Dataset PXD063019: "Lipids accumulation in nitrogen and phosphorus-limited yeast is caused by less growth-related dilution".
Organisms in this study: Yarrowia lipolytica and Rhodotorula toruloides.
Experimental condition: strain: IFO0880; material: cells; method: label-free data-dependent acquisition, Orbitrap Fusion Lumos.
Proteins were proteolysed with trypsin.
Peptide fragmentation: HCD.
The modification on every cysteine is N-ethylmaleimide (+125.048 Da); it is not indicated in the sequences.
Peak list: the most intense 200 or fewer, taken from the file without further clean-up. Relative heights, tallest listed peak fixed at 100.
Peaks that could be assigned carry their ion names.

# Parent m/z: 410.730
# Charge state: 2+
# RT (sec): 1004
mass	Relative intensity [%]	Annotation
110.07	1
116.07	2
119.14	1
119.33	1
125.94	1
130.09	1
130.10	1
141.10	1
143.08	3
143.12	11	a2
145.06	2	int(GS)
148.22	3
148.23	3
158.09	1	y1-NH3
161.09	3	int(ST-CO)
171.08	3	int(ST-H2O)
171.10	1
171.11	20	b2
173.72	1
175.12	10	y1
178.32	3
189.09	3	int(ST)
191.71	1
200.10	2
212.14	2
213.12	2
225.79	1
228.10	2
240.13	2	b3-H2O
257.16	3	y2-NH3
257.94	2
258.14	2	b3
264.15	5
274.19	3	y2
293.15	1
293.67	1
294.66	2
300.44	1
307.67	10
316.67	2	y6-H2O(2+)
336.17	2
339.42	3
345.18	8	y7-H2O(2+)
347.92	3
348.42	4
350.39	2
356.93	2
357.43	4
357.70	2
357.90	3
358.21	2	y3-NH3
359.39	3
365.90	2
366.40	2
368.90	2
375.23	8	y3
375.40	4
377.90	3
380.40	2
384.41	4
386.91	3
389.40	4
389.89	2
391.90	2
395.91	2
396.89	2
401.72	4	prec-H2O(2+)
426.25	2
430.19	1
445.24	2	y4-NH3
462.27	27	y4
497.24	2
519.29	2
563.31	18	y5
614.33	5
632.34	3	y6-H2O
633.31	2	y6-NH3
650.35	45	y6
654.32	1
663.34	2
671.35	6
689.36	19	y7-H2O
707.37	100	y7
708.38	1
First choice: LGSTSTVR, 99%
Elemental formula: C33H61N11O13; Theoretical neutral mass: 819.4450 Da; Intensity explained: 68%; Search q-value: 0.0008; Protein: Fcf2 pre-rRNA processing-domain containing protein (AAT19DRAFT_11214, A0A2S9ZXI1); Location: 167-174; Organism: Rhodotorula toruloides; Stretches of unproven order: none